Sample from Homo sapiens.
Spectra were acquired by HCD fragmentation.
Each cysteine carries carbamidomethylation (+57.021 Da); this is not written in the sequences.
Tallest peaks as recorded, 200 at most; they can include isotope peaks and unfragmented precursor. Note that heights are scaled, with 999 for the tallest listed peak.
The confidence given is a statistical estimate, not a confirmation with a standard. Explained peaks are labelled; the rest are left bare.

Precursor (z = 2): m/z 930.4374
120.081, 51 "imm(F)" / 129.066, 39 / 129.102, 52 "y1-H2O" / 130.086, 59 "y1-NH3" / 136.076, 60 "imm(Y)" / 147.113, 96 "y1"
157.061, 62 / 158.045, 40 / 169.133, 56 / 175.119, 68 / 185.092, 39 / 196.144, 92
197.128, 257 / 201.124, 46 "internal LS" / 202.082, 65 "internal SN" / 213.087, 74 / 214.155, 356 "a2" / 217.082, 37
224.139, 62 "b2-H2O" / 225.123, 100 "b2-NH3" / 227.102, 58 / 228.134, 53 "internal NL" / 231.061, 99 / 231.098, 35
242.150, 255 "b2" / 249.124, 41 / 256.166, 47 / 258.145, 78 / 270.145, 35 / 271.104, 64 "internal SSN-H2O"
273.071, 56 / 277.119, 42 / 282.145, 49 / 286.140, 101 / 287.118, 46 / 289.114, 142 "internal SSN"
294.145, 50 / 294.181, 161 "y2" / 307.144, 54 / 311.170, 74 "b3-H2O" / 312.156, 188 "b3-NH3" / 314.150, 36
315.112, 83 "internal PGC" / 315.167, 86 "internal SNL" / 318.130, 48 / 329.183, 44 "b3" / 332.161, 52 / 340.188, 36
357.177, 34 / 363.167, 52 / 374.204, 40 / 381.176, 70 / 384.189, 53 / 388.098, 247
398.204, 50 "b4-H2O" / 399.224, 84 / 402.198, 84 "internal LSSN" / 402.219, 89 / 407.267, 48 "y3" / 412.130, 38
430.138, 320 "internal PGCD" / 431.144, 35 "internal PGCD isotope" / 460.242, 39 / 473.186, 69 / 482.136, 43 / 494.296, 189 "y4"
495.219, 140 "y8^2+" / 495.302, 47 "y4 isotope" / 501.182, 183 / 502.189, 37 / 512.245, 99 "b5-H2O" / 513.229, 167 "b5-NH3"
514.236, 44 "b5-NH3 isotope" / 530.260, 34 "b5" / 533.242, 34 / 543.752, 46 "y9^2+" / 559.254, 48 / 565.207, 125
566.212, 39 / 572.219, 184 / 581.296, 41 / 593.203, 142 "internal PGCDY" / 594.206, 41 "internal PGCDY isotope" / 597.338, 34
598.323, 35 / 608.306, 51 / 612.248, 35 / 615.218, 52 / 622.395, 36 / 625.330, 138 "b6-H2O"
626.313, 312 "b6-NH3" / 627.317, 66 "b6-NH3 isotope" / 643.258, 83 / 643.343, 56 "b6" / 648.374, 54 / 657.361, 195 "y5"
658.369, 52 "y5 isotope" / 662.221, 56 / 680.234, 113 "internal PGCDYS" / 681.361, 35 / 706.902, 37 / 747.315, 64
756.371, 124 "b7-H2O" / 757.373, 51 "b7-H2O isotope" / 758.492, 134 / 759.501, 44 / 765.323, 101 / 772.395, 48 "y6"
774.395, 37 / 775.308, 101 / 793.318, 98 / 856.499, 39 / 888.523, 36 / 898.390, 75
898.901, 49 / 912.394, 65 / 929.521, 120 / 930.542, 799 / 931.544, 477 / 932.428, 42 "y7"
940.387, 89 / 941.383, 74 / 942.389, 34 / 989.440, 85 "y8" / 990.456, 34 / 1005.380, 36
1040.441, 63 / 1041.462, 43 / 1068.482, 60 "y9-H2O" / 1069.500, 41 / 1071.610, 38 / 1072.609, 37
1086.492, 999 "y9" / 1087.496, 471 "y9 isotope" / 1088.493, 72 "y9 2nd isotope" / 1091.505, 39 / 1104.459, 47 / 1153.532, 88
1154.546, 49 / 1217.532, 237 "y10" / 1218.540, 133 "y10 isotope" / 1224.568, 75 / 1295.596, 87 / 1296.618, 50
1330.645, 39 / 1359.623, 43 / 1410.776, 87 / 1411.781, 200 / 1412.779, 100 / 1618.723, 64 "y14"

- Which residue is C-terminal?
  That is lysine (K).

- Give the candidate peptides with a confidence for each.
  QLSSNLMPGCDYSLFK [near certain, 99%]

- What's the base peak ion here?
  At m/z 1086.492: y9, corresponding to the last 9 residues (PGCDYSLFK), charge 1+.

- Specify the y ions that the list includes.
  y1, y2, y3, y4, y5, y6, y7, y8, y9, y10 and y14.

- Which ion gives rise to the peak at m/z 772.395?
  Ion: y6. m/z: 772.395. Corresponds to the last 6 residues (DYSLFK), charge 1+.